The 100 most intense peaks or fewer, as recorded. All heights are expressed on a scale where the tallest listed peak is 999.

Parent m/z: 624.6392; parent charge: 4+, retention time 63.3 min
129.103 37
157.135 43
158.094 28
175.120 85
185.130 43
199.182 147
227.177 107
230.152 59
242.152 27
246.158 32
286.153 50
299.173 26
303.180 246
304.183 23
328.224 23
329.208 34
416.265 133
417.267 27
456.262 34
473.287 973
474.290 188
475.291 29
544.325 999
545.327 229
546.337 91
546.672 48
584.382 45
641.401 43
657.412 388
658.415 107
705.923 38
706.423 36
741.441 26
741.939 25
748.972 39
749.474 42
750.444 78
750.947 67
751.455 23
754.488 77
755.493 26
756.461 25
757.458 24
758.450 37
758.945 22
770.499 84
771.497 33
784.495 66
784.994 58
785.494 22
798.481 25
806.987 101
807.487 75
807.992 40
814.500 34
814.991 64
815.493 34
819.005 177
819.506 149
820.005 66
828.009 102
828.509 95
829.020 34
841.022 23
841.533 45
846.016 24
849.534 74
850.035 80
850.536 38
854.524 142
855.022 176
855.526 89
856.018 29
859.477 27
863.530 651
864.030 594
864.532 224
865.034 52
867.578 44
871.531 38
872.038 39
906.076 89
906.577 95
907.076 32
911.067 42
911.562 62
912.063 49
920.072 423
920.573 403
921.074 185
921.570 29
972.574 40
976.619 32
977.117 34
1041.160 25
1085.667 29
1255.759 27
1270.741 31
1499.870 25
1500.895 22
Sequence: LITKQGILLVRFNASALLAGLGAR
Certainty: 0.99
Precursor error: +6.6 ppm
Bond coverage: 18 of 23
Taxon: Homo sapiens
Precursor neutral mass: 2494.528 Da
Order taken from the database: K4-Q5, V10-N13
Interpreted peaks: y6 at 544.33; y5 at 473.29; b16^2 at 863.53; b16^2 13C at 864.03; b17^2 at 920.07; b17^2 13C at 920.57; y7 at 657.41; y3 at 303.18; y6 13C at 545.33; b16^2 13C2 at 864.53; y5 13C at 474.29; b17^2 13C2 at 921.07; b15-18^2 at 819.01; b16-17^2 at 855.02; b15-18^2 13C at 819.51; a2 at 199.18; b16-18^2 at 854.52; y4 at 416.27; b2 at 227.18; y7 13C at 658.42; b15^2 at 828.01; b15^2 13C at 828.51; b16-17^2 13C at 855.53; y1 at 175.12; y8 at 770.50; b7 at 754.49; b15-18^2 13C2 at 820.01; b14^2 at 784.50; y16^2 at 814.99; b17-17^2 at 911.56; TK internal at 230.15; b14^2 13C at 784.99; b16^2 13C3 at 865.03; y3-17 at 286.15; b17-17^2 13C at 912.06; y9 at 841.53; b5 at 584.38; b8 at 867.58; b6 at 641.40; AL internal at 185.13; AL-28 internal at 157.14; b17-18^2 at 911.07; b13^2 13C at 749.47; y17^2 13C at 872.04; b13^2 at 748.97; y17^2 at 871.53; y15^2 at 758.45; b18^2 13C at 977.12; y7^2 at 329.21; y5-17 at 456.26; y16^2 13C at 815.49; y8 13C at 771.50; y2 at 246.16; b18^2 at 976.62; y5 13C2 at 475.29; b17^2 13C3 at 921.57; y1-17 at 158.09; y4 13C at 417.27; LAG internal at 242.15; b7 13C at 755.49; QGI internal at 299.17; b3 at 328.22; y3 13C at 304.18; b14^2 13C2 at 785.49

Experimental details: The analysed material came from Homo sapiens. The proteins had been digested by trypsin. Tandem mass spectra were obtained by HCD.